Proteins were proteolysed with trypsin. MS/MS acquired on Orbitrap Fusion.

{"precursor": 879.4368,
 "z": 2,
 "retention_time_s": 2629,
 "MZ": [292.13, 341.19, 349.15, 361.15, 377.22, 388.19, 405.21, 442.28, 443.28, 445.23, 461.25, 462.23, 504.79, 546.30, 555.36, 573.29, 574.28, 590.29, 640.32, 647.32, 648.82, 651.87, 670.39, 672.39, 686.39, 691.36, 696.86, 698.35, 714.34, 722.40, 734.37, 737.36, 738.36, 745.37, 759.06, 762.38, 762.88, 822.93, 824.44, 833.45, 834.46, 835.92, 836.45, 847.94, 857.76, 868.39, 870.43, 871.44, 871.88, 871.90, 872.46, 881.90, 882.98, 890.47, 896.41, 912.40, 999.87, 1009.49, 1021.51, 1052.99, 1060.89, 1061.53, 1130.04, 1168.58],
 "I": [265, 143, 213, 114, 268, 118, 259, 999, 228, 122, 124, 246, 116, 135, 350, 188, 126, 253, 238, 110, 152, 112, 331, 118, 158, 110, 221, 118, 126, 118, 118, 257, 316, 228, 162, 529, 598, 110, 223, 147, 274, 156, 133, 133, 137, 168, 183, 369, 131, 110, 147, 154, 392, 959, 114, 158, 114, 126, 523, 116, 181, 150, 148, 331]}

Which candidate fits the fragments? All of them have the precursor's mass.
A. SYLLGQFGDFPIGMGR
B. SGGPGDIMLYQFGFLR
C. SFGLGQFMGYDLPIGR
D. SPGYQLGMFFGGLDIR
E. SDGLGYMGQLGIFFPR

The peptide is SFGLGQFMGYDLPIGR (C).

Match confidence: 0.99
Fragment assignments:
292.13	b3
377.22	a4
405.21	b4
442.28	y4
462.23	b5
555.36	y5
590.29	b6
640.32	y11-NH3 2+
648.82	y11 2+
670.39	y6
737.36	b7
762.38	y14 2+
762.88	y14 2+ iso1
833.45	y7
835.92	y15 2+
868.39	b8
870.43	prec-H2O 2+
872.46	y8-H2O
890.47	y8
1021.51	y9
1168.58	y10